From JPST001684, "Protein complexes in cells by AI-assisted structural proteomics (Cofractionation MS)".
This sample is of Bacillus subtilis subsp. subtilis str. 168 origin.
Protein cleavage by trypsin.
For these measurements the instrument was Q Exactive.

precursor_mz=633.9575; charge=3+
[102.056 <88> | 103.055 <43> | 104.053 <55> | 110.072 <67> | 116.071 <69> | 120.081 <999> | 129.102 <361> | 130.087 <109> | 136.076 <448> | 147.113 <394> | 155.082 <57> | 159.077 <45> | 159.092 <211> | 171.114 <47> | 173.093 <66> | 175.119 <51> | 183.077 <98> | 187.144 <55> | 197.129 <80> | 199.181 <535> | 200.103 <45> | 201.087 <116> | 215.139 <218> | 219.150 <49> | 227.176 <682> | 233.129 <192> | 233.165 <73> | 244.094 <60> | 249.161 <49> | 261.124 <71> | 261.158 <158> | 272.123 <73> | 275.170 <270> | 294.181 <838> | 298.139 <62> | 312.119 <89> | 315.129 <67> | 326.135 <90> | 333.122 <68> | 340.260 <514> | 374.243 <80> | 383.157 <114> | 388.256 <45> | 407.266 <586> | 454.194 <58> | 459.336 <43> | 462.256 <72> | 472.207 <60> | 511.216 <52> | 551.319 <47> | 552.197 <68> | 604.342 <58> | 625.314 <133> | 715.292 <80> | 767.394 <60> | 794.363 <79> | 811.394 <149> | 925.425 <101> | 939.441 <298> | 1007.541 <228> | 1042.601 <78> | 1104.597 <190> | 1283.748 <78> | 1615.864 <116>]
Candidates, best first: no confident match
Precursor neutral mass: 1898.851 Da